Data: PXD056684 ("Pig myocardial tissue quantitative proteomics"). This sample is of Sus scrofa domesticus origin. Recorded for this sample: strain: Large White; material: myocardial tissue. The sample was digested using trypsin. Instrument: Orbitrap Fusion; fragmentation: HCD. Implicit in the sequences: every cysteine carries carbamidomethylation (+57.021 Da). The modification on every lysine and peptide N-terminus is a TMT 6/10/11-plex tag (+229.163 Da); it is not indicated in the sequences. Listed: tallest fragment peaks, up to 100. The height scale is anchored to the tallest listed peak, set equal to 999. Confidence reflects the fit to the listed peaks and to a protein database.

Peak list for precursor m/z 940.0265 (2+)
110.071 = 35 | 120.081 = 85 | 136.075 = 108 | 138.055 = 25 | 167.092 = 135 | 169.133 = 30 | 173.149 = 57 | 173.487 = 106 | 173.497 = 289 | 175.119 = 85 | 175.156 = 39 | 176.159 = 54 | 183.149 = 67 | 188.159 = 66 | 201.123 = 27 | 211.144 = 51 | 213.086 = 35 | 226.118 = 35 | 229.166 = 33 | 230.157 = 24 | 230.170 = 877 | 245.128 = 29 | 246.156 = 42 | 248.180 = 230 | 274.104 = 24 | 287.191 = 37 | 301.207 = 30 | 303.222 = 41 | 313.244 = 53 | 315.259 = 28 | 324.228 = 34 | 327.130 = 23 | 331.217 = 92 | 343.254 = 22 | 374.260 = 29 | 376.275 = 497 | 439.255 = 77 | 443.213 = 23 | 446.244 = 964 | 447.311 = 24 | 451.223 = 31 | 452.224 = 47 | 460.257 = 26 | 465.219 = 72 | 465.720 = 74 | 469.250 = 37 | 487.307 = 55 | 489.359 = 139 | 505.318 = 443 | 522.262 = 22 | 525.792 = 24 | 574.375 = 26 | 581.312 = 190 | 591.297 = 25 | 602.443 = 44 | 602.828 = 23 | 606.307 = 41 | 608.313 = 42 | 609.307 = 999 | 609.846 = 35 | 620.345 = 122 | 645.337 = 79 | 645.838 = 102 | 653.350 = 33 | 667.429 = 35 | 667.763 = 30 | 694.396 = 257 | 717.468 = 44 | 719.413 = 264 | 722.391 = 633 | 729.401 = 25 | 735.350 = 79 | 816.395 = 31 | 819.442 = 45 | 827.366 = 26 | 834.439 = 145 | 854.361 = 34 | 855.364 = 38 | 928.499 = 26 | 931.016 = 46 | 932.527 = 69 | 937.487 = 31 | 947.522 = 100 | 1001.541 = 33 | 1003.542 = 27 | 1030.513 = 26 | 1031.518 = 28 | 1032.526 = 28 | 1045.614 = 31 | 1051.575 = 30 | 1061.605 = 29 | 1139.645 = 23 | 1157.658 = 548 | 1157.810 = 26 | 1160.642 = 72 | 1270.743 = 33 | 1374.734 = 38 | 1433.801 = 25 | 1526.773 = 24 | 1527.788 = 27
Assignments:
y1 +K: 376.275
y2 +E: 505.318
y3 +D: 620.345
y4 +V: 719.413
y5 +D: 834.439
y6 +L: 947.522
y8 +PL: 1157.658
y9 +I: 1270.743
y10 +Y: 1433.801
b1 +T: 331.217
b2 +D: 446.244
b3 +Y: 609.307
b4 +I: 722.391
b5 +P: 819.442
b6 +L: 932.527
b7 +L: 1045.614
b8 +D: 1160.642
b10 +VD: 1374.734
y2-H2O: 487.307
y8-H2O: 1139.645
b3-H2O: 591.297
a1: 303.222
a3: 581.312
a4: 694.396
p-H2O(2+): 931.016
internal IP-CO: 183.149
internal IP: 211.144
internal IPL: 324.228
internal PLLD: 439.255
internal LDVD: 443.213
internal PLLDVD: 653.350
Y immonium: 136.075
cleaved tag: 230.170
Top hit: TDYIPLLDVDEK
Confidence: 99%
Modified residues: only the fixed ones; Elemental formula: C80[13C]8H141N15[15N]2O27; Theoretical neutral mass: 1878.0392 Da; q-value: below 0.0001; Observed mass: 1878.038 Da